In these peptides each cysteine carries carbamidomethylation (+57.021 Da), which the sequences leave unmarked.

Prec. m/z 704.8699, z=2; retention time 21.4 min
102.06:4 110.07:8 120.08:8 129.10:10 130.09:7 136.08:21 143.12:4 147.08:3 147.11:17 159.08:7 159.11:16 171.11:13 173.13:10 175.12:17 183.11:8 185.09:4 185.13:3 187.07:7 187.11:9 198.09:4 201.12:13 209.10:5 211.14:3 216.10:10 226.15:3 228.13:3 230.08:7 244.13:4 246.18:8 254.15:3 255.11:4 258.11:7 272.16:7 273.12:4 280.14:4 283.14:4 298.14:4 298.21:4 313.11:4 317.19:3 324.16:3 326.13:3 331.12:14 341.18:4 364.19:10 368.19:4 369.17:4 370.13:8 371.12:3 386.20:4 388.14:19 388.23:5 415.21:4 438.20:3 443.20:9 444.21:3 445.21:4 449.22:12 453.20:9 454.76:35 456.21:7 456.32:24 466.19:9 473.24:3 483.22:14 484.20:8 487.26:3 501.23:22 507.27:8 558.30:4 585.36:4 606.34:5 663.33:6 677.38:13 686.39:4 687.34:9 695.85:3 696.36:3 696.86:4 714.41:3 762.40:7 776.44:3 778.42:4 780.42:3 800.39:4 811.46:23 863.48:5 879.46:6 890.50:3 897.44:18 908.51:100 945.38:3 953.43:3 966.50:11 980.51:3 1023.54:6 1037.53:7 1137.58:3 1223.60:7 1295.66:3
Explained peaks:
147.11 → y1
246.18 → y2
456.32 → y4
585.36 → y5
714.41 → y6
811.46 → y7
908.51 → y8
454.76 → y8++
1023.54 → y9
1137.58 → y10
1295.66 → y12
171.11 → b2
272.16 → b3
386.20 → b4
501.23 → b5
953.43 → b9
129.10 → y1-H2O
130.09 → y1-NH3
890.50 → y8-H2O
254.15 → b3-H2O
368.19 → b4-H2O
369.17 → b4-NH3
483.22 → b5-H2O
484.20 → b5-NH3
143.12 → a2
695.85 → prec-H2O++
696.36 → prec-NH3++
255.11 → internal GTN-H2O
273.12 → internal GTN
313.11 → internal TND-H2O
324.16 → internal PPE
331.12 → internal TND
388.14 → internal GTND
453.20 → internal PPEE
663.33 → internal PPEEPI
102.06 → immonium E
696.86 → prec-NH3++ isotope
Sequence: IGTNDPPEEPIVK
Est. probability: 0.99
Formula: C62H101N15O22
Share of listed intensity explained: 50%
Backbone bonds with an ion: 11 of 12
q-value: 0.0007
Neutral mass: 1407.725 Da
Cleavage: one end was not made by the enzyme
Residues whose order the peaks leave open: P10-I11

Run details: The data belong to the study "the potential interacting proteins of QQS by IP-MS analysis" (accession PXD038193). organism=Arabidopsis thaliana. Conditions of this sample: material: anthers; time: flower stage 12-15; genotype: QQS overexpression (35S:QQS-Flag); extract: anti-FLAG immunoprecipitation. Proteins were digested with trypsin. Instrument: LTQ; fragmentation: HCD.